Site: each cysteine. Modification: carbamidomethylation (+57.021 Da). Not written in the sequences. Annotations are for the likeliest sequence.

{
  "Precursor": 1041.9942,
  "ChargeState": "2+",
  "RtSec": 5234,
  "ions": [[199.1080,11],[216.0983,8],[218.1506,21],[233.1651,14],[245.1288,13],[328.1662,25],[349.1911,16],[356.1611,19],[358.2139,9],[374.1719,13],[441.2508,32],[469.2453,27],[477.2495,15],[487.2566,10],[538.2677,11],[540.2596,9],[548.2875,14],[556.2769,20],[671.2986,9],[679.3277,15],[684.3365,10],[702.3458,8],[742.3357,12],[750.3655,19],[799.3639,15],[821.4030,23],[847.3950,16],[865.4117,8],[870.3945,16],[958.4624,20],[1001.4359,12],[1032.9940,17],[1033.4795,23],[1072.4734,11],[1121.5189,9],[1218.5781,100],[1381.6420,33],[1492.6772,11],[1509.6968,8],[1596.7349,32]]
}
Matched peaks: 218.15 -> y2; 349.19 -> y3; 477.25 -> y5; 548.29 -> y6; 679.33 -> y7; 750.37 -> y8; 821.40 -> y9; 958.46 -> y10; 1121.52 -> y11; 1218.58 -> y12; 1381.64 -> y13; 1509.70 -> y14; 1596.73 -> y15; 374.17 -> b3; 487.26 -> b4; 702.35 -> b6; 865.41 -> b7; 1492.68 -> y14-NH3; 356.16 -> b3-H2O; 469.25 -> b4-H2O; 556.28 -> b5-H2O; 684.34 -> b6-H2O; 847.40 -> b7-H2O; 199.11 -> a2; 1032.99 -> precursor-H2O++; 1033.48 -> precursor-NH3++; 216.10 -> int(SQ); 245.13 -> int(PF); 358.21 -> int(PFL); 540.26 -> int(PYHAA); 671.30 -> int(PYHAAM)
Best hit: EPFLSQYPYHAAMAGAMAK, 99%
PTMs: none; Chemical formula: C95H139N23O26S2; Monoisotopic mass: 2081.9703 Da; Bonds covered: 14 of 18

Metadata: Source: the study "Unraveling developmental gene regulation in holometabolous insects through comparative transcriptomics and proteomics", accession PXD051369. Derived from Bombyx mori. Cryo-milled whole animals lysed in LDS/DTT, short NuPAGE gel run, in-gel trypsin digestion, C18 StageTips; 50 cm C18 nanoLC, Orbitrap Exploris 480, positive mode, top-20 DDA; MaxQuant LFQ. Experimental condition: material: whole animal; time: egg, freshly laid (white); stage: egg. Cleavage enzyme: trypsin. The instrument was Orbitrap Exploris 480, and the fragmentation method was HCD.